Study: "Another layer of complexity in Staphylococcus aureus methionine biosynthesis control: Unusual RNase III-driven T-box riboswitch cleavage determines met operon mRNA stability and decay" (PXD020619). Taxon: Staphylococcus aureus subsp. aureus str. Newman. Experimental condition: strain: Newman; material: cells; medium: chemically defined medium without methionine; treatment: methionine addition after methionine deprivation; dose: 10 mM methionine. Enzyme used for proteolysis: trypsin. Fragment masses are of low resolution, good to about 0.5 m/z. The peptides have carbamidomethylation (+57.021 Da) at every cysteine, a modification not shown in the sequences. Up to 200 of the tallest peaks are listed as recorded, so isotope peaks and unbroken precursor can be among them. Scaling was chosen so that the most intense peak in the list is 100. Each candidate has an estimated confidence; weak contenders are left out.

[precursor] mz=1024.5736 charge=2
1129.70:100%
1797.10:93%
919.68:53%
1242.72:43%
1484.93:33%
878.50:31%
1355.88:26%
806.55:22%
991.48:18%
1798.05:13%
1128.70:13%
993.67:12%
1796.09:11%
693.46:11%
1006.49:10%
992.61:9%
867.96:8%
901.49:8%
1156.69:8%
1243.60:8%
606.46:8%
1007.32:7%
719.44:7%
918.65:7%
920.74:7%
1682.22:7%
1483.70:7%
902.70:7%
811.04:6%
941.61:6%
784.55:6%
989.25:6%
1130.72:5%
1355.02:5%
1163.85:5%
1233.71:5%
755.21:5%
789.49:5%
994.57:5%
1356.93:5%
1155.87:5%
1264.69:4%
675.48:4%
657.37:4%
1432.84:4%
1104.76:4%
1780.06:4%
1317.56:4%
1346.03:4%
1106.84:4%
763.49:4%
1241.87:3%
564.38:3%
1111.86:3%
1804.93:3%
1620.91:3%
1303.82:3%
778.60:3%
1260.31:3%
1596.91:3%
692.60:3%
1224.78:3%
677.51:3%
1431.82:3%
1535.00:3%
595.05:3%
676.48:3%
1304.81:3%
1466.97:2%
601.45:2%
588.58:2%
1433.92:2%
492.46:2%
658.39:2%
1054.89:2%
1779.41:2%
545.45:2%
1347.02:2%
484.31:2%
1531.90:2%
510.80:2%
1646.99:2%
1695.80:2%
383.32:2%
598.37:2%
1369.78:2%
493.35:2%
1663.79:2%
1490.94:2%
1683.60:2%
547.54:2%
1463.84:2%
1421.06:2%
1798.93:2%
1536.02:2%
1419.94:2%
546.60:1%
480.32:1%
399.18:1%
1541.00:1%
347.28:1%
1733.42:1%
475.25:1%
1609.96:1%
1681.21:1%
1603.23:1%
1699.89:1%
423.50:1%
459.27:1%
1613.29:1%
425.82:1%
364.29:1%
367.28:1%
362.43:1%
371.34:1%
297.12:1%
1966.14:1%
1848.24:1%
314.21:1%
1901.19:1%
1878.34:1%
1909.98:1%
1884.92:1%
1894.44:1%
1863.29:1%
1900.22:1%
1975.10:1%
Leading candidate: SLINK[Label:13C(6)15N(2)]EILPFTAQAFDPK[Label:13C(6)15N(2)] (prob. 99%)
Precursor mass error: +0.1 ppm
Intensity explained: 59%
Bond coverage: 11 of 17
Source protein: Alkyl hydroperoxide reductase C (ahpC, P0A0B5)
Measured neutral mass: 2047.133 Da
Fragment matches: 1129.70 y10, 1797.10 b16, 919.68 b8, 1242.72 y11, 1484.93 y13, 1355.88 y12, 806.55 b7, 1798.05 b16 M+1, 693.46 b6, 867.96 y15 2+, 901.49 b8-H2O, 1243.60 y11 M+1, 920.74 b8 M+1, 811.04 y14 2+, 784.55 y7, 1130.72 y10 M+1, 1163.85 b10, 789.49 b7-NH3, 1356.93 y12 M+1, 675.48 b6-H2O, 1780.06 b16-NH3, 564.38 b5, 1620.91 y14, 778.60 a7, 1224.78 y11-H2O, 1535.00 b14, 1466.97 y13-H2O, 1536.02 b14 M+1, 367.28 y3